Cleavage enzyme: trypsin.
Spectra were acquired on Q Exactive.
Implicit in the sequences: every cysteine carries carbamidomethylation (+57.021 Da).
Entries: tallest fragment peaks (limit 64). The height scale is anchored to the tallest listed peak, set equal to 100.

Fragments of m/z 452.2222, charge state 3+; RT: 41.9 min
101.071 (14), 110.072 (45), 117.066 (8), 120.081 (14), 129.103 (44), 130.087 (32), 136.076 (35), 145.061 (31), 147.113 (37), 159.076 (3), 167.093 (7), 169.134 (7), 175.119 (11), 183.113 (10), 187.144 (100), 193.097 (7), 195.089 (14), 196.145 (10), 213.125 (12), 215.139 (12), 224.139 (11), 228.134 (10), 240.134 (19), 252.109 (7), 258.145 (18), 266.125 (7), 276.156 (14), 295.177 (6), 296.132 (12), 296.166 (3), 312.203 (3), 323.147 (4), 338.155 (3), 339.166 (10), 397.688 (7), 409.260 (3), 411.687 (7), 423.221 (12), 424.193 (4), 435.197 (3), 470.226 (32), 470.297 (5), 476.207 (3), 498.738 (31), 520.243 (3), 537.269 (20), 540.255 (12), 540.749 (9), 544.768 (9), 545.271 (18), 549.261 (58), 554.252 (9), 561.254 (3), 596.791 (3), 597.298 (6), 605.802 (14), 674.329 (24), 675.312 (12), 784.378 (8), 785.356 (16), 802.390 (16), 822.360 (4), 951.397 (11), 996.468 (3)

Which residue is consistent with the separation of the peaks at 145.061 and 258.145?
A residue mass of 113.084, that of leucine or isoleucine (L/I), matches the observed gap of 113.084.

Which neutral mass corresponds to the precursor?
Subtract 1.00728 from the m/z and multiply the result by 3: 1353.645 Da.

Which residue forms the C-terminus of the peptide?
Lysine (K).

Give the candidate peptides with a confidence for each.
[Carbamyl]-TLTGHQHNFEK
How sure: very likely, 90%

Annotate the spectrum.
187.144	internal LT-CO
549.261	y9²⁺
110.072	imm H
129.103	y1-H2O
147.113	y1
470.226	y7²⁺
130.087	y1-NH3
145.061	b1
498.738	y8²⁺
674.329	y5
537.269	y4
240.134	b2-H2O
258.145	b2
785.356	y6-NH3
802.390	y6
195.089	internal GH
605.802	y10²⁺
120.081	imm F
276.156	y2
101.071	imm Q
423.221	y3
215.139	internal LT
540.255	b9²⁺
540.749	y9-NH3²⁺
784.378	y6-H2O
117.066	a1
266.125	internal HQ
167.093	internal GH-CO
252.109	internal HN
424.193	internal TGHQ
323.147	internal GHQ
520.243	y4-NH3
159.076	internal TG
996.468	y8

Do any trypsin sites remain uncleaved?
None were missed.

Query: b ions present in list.
b1, b2 and b9.

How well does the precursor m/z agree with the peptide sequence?
Theoretical m/z 452.2215; mass error +1.6 ppm.